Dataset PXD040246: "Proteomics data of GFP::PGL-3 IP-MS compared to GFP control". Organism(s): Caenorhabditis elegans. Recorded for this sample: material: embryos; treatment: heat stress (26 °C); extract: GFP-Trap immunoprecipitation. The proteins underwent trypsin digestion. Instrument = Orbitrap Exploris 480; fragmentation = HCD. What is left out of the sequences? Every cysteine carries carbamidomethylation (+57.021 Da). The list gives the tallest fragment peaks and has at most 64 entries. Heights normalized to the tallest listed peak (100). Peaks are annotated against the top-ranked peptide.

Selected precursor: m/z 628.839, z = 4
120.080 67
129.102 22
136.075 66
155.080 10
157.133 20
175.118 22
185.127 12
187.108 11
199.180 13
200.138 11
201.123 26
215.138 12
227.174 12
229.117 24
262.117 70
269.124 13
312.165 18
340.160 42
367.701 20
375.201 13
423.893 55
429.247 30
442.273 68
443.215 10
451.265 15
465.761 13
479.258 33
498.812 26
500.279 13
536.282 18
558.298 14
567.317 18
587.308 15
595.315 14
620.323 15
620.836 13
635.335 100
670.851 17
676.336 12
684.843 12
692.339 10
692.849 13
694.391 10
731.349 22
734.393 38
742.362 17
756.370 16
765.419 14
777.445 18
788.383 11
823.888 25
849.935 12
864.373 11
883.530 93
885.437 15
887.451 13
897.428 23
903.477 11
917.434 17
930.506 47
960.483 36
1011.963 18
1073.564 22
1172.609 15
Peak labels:
  429.247 y4
  500.279 y5 +A
  734.393 y7 +PH
  367.701 y7(2+)
  930.506 y9 +PV
  465.761 y9(2+)
  558.298 y12(2+) +GGA
  1172.609 y13 +G
  635.335 y14(2+) +P
  423.893 y14(3+)
  670.851 y15(2+) +A
  269.124 b4
  479.258 b6 +PL
  903.477 b11
  960.483 b12 +G
  1073.564 b13 +I
  129.102 y1-18
  620.323 y6-17
  885.437 b11-18
  451.265 a6
  340.160 int PGGGA
Assignment: GGGPPLPGAAQGIVAPGGGAPVPHAPANK, probability 90%
PTMs: none
Chemical formula: C112H178N34O32
Calculated monoisotopic mass: 2511.3346 Da
Intensity explained: 38%
Backbone bonds with an ion: 13 of 28
From protein: Protein transport protein SEC23 (sec-23, Q9U2Z1)
Position in protein: 257-285
Protein's organism: Caenorhabditis elegans
Measured neutral mass: 2511.327 Da